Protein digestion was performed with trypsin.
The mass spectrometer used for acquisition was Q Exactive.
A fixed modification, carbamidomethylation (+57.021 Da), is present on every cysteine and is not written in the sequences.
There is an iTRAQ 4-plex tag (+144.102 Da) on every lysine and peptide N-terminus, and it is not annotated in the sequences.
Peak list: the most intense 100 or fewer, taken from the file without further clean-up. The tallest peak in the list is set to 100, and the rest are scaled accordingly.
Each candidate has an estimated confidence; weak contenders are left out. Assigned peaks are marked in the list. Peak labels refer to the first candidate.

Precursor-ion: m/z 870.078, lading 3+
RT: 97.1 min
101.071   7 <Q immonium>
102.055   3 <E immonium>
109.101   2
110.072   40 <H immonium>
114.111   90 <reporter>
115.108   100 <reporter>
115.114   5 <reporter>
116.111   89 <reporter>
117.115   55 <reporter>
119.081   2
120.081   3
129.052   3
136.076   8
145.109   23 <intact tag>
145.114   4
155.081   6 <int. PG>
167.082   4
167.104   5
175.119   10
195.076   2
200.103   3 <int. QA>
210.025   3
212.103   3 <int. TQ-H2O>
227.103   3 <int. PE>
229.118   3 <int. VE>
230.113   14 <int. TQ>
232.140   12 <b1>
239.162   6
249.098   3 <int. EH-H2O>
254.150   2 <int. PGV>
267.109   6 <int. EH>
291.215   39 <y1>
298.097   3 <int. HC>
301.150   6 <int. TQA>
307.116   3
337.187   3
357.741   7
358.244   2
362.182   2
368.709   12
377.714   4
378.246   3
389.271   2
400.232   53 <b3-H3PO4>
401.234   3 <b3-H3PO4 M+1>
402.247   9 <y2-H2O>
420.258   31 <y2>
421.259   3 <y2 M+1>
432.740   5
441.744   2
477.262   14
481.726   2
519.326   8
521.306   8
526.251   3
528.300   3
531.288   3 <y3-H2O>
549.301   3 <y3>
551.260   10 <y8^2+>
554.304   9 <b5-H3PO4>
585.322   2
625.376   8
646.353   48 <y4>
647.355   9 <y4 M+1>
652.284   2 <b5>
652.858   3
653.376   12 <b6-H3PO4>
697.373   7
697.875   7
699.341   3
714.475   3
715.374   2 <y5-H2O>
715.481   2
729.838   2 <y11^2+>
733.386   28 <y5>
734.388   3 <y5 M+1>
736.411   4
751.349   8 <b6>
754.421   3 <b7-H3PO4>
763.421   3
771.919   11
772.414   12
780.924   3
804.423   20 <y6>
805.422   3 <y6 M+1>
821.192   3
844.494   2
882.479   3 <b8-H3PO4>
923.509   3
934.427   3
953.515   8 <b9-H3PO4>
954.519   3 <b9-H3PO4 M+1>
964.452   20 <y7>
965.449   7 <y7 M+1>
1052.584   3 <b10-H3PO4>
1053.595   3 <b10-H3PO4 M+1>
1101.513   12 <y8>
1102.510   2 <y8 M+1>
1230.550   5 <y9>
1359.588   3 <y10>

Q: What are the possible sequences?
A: SVS(+79.97)PGVTQAVVEEHCASPEEK
Estimated confidence: 0.99

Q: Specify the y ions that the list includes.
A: y1, y2, y3, y4, y5, y6, y7, y8, y9, y10 and y11.

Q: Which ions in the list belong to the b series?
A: b1, b5 and b6.

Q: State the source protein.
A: Microtubule-associated protein 1B (Map1b, P14873), residues 1291 to 1311.

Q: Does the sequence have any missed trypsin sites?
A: The peptide contains none.